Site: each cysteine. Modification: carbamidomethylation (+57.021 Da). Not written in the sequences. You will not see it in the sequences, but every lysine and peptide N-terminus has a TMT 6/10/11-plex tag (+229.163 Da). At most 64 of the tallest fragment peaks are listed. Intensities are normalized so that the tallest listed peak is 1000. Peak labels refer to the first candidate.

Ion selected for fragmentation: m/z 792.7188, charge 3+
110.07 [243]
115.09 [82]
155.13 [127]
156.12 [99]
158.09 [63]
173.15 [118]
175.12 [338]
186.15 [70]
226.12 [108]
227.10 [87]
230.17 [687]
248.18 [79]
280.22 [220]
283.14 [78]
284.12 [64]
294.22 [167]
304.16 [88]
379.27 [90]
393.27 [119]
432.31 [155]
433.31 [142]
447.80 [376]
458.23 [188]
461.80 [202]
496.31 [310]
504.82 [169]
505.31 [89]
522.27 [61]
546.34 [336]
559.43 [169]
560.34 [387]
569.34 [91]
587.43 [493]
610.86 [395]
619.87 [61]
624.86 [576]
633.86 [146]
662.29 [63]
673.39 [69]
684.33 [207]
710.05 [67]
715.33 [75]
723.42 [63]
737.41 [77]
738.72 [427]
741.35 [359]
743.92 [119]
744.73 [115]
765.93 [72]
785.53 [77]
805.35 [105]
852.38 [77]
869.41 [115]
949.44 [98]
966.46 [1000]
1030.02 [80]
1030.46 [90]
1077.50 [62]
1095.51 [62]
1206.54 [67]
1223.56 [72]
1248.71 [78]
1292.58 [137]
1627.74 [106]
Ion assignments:
mz,ion
175.12,y1
304.16,y2
805.35,y7
1030.46,y9
587.43,b1
294.22,b1(2+)
785.53,b3
393.27,b3(2+)
461.80,b4(2+)
158.09,y1-17
458.23,y4-64
684.33,y6-64
741.35,y7-64
869.41,y8-64
966.46,y9-64
1095.51,y10-64
1223.56,y11-64
496.31,b5-98(2+)
560.34,b6-98(2+)
1248.71,b7-98
624.86,b7-98(2+)
673.39,b8-98(2+)
737.41,b9-98(2+)
765.93,b10-98(2+)
559.43,a1
283.14,internal PQG
284.12,internal GPE
110.07,imm(H)
230.17,tag ion
Peptide call: KPTHS[+79.9663]QEPQGPEAM[+15.9949]ER [99%]
Elemental formula: C91[13C]8H161N26[15N]2O35PS
Theoretical neutral mass: 2375.1347 Da
Precursor mass error: -0.0 ppm
Share of listed intensity explained: 58%
Protein: DNA-directed RNA polymerase I subunit RPA1 (POLR1A, O95602)
Position in protein: 1485-1500
Protein's organism: Homo sapiens
Precursor neutral mass: 2375.135 Da
Residues whose order the peaks leave open: P2-T3, S5-E7, P8-Q9, G10-M14

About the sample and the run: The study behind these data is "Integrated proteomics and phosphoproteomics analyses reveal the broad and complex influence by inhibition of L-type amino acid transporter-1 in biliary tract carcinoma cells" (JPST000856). Source organism: Homo sapiens. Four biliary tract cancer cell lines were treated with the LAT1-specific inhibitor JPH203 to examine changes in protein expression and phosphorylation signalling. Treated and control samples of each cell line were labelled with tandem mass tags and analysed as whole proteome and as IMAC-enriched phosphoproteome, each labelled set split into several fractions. Conditions of this sample: strain: HuCCT1; material: biliary tract cancer cells; extract: IMAC phosphopeptide enrichment. Enzymatic digestion was performed using trypsin. MS instrument: Q Exactive.